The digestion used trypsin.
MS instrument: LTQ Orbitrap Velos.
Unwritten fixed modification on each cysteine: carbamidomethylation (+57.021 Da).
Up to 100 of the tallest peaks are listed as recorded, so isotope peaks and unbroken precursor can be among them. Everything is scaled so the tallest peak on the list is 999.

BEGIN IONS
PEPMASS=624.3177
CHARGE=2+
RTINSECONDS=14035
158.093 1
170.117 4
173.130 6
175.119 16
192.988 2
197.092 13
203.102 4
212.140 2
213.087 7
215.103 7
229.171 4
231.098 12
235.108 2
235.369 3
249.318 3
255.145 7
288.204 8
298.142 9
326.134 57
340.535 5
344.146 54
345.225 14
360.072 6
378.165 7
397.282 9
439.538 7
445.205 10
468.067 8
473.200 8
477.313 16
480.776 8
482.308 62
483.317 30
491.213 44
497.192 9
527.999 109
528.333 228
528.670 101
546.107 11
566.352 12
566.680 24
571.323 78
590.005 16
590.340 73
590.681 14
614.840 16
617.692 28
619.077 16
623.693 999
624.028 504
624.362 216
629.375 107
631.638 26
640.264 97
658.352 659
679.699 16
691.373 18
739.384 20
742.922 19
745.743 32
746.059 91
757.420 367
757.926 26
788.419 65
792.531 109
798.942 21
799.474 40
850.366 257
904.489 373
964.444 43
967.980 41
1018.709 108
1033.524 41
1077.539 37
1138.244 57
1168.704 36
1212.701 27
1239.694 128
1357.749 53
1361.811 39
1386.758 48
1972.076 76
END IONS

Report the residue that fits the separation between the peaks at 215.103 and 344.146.
Spacing 129.043 -> glutamate (E), residue mass 129.043.

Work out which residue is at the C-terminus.
Arginine, i.e. R.

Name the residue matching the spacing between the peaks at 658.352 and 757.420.
With a residue mass of 99.068, valine (V) matches the gap of 99.068.

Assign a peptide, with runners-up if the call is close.
(ac)-ATEFVSPEGLR [very high]

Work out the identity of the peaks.
175.119 (y1); 288.204 (y2); 345.225 (y3); 571.323 (y5); 658.352 (y6); 757.420 (y7); 904.489 (y8); 1033.524 (y9); 215.103 (b2); 344.146 (b3); 491.213 (b4); 158.093 (y1-NH3); 197.092 (b2-H2O); 326.134 (b3-H2O); 473.200 (b4-H2O); 203.102 (int TE-CO); 213.087 (int TE-H2O); 231.098 (int TE); 378.165 (int TEF)

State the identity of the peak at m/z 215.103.
What appears at m/z 215.103 is b2, namely the first 2 residues (AT), charge 1+.